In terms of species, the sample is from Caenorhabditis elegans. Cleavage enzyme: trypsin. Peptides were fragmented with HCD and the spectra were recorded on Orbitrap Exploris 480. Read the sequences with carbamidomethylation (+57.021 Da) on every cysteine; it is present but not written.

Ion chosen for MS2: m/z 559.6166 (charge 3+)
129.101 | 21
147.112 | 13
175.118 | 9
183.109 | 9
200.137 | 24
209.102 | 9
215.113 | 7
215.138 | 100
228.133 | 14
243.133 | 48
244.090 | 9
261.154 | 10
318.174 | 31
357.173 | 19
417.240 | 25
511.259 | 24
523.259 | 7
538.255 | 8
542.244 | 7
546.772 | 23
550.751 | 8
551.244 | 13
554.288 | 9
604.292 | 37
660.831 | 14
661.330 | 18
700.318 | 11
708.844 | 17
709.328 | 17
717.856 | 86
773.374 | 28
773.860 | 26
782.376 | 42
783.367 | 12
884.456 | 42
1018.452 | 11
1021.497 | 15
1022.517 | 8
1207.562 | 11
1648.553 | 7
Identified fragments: 147.112 is y(1) +K | 261.154 is y(2) +N | 318.174 is y(3) +G | 417.240 is y(4) +V | 884.456 is y(9) | 1021.497 is y(10) +H | 511.259 is y(10)(2+) | 546.772 is y(11)(2+) +A | 1207.562 is y(12) +D | 604.292 is y(12)(2+) | 660.831 is y(13)(2+) +I | 717.856 is y(14)(2+) +N | 782.376 is y(15)(2+) +E | 243.133 is b(2) +LE | 357.173 is b(3) +N | 708.844 is b(14)(2+) | 129.101 is y(1)-18 | 538.255 is y(11)-17(2+) | 709.328 is y(14)-17(2+) | 773.374 is y(15)-18(2+) | 773.860 is y(15)-17(2+) | 700.318 is b(14)-17(2+) | 215.138 is a(2) | 200.137 is int NI-28 | 209.102 is int AH | 228.133 is int NI | 244.090 is int EN | 661.330 is y(13)(2+) 13C
Possible identities:
#1 LENIDAHGTTAHVGNK - 99%
Modified residues: none
Calculated monoisotopic mass: 1675.8278 Da
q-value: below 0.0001
Protein's organism: Caenorhabditis elegans
Neutral mass: 1675.828 Da
Order taken from the database: G8-H12